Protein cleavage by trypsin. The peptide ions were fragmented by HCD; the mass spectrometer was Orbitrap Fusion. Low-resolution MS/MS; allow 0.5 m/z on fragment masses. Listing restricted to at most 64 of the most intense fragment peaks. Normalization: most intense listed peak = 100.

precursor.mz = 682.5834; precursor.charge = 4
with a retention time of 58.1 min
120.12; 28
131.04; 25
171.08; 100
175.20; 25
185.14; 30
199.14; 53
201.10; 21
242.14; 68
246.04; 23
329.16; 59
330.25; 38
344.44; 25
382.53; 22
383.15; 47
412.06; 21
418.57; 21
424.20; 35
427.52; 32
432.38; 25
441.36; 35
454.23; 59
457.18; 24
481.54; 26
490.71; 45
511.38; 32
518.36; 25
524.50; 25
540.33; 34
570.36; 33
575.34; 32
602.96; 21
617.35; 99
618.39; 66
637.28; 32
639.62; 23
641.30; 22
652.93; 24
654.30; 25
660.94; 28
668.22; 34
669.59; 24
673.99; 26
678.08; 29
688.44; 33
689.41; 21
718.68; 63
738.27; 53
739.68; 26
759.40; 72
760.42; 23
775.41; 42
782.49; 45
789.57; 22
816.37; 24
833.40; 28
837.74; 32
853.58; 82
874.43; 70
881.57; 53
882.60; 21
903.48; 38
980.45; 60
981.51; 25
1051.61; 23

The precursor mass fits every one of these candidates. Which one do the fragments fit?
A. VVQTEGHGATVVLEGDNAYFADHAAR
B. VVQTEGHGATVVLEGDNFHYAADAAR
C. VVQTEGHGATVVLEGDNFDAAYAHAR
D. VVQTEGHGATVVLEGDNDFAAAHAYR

Choice C, VVQTEGHGATVVLEGDNFDAAYAHAR.

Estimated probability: 0.99
What each peak is:
175.20  y1
246.04  y2
383.15  y3
454.23  y4
617.35  y5
688.44  y6
759.40  y7
874.43  y8
775.41  y14++
199.14  b2
980.45  b10
490.71  b10++
739.68  b15++
171.08  a2
678.08  precursor-H2O++++
120.12  imm F
760.42  y7 M+1
981.51  b10 M+1